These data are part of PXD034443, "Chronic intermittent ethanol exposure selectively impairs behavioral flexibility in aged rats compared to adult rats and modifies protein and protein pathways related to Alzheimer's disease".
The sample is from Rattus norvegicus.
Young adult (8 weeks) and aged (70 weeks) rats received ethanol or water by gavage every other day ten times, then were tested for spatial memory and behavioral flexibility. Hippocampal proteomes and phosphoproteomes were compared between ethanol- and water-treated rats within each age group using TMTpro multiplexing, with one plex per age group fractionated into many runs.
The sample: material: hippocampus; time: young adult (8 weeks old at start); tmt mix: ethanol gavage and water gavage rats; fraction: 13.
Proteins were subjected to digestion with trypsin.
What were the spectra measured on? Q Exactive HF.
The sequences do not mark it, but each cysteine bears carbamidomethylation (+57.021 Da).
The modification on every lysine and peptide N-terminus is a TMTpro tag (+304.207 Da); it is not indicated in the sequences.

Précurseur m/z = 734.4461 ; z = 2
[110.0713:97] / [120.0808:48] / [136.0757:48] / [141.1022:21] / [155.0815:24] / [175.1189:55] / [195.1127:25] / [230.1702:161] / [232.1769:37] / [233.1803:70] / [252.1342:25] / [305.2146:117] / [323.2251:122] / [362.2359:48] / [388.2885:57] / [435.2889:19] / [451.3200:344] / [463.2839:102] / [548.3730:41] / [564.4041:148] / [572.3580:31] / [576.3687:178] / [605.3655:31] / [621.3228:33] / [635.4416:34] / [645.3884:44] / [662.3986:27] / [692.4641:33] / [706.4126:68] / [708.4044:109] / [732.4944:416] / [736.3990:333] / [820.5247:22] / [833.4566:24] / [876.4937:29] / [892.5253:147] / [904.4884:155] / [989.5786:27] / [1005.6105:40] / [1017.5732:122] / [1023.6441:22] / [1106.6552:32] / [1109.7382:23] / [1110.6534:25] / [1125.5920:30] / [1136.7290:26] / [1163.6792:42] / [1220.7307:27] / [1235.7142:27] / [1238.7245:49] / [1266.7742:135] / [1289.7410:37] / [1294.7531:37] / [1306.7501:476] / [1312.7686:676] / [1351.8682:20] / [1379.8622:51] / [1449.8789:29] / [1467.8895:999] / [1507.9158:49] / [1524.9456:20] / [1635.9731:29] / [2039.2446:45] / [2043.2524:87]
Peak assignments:
y1 +K: 451.3200
y2 +L: 564.4041
y3 +A: 635.4416
y4 +P: 732.4944
y5 +C: 892.5253
y6 +L: 1005.6105
y7 +T: 1106.6552
b1 +G: 362.2359
b2 +T: 463.2839
b3 +L: 576.3687
b4 +C: 736.3990
b5 +P: 833.4566
b6 +A: 904.4884
b7 +L: 1017.5732
a2: 435.2889
a3: 548.3730
a4: 708.4044
a6: 876.4937
a7: 989.5786
p: 1467.8895
cleaved tag: 305.2146
Peptide matches:
#1 GTLCPALK (very high, 99%)
Modified residues: only the fixed ones
Chemical formula: C53[13C]14H116N12[15N]4O17S
Precursor error: +0.0 ppm
Intensity explained: 53%
Bonds covered: 7 of 7
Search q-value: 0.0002
From protein: Small G protein signaling modulator 3 (Sgsm3, Q6P6R7)
Protein positions: 561-568
Protein's organism: Rattus norvegicus
Measured neutral mass: 1466.878 Da
Stretches of unproven order: none